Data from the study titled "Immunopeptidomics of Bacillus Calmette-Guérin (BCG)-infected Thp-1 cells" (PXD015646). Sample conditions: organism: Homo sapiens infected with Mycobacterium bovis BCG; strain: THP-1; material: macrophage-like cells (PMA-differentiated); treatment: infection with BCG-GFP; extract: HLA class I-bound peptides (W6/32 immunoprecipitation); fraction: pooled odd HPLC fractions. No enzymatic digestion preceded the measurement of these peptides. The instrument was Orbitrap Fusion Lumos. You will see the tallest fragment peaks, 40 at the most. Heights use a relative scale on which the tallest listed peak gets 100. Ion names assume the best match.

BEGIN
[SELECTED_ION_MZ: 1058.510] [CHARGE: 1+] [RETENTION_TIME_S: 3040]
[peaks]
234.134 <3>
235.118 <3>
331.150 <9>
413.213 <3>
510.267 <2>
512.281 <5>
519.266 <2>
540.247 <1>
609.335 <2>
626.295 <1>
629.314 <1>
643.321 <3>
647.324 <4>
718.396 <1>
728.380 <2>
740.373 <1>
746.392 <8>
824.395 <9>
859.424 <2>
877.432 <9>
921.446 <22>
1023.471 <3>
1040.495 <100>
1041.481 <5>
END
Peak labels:
y4	540.247
y7 +NGL	824.395
y8 +P	921.446
b2 +HP	235.118
b5 +NGL	519.266
b6 +Q	647.324
b7 +V	746.392
b8 +M	877.432
b6-H2O	629.314
b7-H2O	728.380
b8-H2O	859.424
a7	718.396
parent-H2O	1040.495
parent-NH3	1041.481
internal NGLQ	413.213
internal PNGLQ	510.267
internal PNGLQV	609.335
Candidate peptides:
1. HPNGLQVMY, probability 99%
PTMs: none
Monoisotopic mass: 1057.5015 Da
Share of listed intensity explained: 87%
Bond coverage: 6 of 8
From protein: Conserved oligomeric Golgi complex subunit 2 (COG2, Q14746)